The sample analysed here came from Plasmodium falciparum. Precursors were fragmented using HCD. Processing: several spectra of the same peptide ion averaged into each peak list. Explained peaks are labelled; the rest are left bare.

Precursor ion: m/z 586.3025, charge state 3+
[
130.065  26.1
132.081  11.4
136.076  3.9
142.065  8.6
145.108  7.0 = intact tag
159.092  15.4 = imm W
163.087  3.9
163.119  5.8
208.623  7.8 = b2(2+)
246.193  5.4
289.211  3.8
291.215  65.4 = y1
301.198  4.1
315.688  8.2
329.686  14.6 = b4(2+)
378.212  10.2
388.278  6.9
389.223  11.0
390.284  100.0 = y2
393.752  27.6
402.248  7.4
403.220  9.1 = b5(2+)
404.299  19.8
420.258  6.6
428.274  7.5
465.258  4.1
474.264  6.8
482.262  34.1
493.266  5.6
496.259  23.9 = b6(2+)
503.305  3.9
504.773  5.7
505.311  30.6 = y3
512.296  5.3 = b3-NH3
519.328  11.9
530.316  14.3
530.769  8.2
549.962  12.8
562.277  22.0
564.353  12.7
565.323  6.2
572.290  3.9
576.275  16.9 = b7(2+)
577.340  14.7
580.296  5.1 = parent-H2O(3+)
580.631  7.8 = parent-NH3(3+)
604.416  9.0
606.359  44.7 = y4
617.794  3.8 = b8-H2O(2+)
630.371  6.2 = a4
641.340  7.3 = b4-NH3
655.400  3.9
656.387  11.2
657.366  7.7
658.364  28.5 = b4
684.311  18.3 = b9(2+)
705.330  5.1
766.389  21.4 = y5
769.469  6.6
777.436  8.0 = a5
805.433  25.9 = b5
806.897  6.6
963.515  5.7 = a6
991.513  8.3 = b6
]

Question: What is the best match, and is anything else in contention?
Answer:
* (itraq4)-DRLEFWC(cam)TDVK(itraq4), secure

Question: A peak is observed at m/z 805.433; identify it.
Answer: That's b5 at m/z 805.433, in other words the first 5 residues (DRLEF), charge 1+.

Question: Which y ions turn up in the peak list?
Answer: y1, y2, y3, y4 and y5.